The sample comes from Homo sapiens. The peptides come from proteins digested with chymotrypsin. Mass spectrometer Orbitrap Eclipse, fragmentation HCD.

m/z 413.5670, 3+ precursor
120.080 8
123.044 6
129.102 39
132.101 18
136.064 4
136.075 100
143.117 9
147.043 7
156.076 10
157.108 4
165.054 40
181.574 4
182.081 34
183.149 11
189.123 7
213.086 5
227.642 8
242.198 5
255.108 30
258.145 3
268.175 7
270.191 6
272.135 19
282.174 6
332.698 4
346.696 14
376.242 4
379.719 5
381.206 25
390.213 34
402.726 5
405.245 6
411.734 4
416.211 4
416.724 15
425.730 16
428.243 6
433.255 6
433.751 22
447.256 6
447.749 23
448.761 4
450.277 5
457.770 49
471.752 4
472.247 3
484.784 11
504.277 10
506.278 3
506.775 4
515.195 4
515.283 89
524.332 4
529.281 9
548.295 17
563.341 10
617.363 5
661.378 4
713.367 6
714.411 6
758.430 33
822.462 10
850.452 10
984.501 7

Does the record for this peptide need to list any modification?
No, nothing to report.

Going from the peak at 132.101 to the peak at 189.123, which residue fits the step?
The difference is 57.022, which corresponds to glycine (G), residue mass 57.021.

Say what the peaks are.
132.101 → y1+
189.123 → y2+
282.174 → b5++
346.696 → b6++
381.206 → b7-H2O++
390.213 → b7++
416.724 → b8-H2O++
425.730 → b8++
563.341 → b5+
822.462 → a8+
850.452 → b8+

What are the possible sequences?
VVRAHESAVTGL
Certainty: confident

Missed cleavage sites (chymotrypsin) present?
No, none.